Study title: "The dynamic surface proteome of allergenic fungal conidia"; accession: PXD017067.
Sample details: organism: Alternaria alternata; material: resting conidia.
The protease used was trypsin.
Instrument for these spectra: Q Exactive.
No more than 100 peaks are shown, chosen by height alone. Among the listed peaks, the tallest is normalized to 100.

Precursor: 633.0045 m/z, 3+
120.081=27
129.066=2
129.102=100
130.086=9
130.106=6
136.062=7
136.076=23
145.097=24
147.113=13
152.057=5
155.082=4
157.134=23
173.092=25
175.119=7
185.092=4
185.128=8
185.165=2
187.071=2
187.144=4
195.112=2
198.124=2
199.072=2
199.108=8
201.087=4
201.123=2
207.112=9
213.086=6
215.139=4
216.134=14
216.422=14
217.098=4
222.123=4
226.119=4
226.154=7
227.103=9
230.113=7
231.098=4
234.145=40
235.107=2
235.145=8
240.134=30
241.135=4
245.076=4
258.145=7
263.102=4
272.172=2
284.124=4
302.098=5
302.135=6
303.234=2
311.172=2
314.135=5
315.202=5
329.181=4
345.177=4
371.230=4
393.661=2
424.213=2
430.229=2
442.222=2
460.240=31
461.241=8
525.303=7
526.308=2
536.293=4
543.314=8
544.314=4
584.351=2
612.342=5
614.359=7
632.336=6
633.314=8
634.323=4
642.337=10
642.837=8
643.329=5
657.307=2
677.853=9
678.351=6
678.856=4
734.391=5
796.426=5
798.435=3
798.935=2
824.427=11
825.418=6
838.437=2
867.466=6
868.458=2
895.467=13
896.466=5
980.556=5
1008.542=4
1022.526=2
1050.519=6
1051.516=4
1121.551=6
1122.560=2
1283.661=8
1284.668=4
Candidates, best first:
#1 TAEKIAPDASRSPIPESK [confident, 99%]
Modified residues: none | Molecular formula: C81H137N23O29 | Monoisotopic mass: 1895.9953 Da | Mass error: -1.9 ppm | Intensity explained: 51% | Bonds covered: 9 of 17 | Neutral mass: 1895.992 Da | Order taken from the database: T1-A2, P7-D8, A9-I14, P15-E16
Identified fragments: 129.102 -> y1-H2O, 130.086 -> y1-NH3, 130.106 -> y1-H2O iso1, 145.097 -> a2, 147.113 -> y1, 155.082 -> b2-H2O, 173.092 -> b2, 216.134 -> y2-H2O, 234.145 -> y2, 235.145 -> y2 iso1, 284.124 -> b3-H2O, 302.135 -> b3, 311.172 -> int(AEK-H2O), 314.135 -> int(PES), 329.181 -> int(AEK), 345.177 -> y3-H2O, 371.230 -> int(EKI), 430.229 -> b4, 460.240 -> y4, 461.241 -> y4 iso1, 525.303 -> b5-H2O, 526.308 -> b5-H2O iso1, 536.293 -> y10++, 543.314 -> b5, 544.314 -> b5 iso1, 614.359 -> b6, 642.337 -> y12++, 642.837 -> y12++ iso1, 677.853 -> y13++, 678.351 -> y13++ iso1, 678.856 -> y13++ iso2, 734.391 -> y14++, 798.435 -> y15++, 798.935 -> y15++ iso1, 1283.661 -> y12, 1284.668 -> y12 iso1